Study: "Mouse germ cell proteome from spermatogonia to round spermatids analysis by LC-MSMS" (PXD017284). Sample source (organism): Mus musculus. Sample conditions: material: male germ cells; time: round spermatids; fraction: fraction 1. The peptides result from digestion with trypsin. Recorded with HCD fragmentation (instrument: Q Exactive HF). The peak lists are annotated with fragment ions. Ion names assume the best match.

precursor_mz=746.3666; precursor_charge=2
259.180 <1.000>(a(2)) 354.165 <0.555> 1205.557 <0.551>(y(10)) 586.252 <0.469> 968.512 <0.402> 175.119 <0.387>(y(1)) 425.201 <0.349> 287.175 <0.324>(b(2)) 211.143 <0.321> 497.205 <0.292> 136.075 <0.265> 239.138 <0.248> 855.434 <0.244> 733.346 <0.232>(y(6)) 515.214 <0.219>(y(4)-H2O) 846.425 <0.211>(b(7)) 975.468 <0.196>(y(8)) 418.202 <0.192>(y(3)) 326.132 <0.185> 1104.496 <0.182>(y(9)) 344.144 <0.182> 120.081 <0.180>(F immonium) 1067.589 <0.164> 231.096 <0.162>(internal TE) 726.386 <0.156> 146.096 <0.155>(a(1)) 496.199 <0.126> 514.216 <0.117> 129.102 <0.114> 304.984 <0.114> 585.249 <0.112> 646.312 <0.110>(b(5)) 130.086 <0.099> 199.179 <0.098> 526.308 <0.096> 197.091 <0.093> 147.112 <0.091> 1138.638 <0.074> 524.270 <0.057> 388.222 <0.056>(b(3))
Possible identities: {"[+26.0157]-FLTEELSLDQDR": 0.80}
Measured neutral mass: 1490.719 Da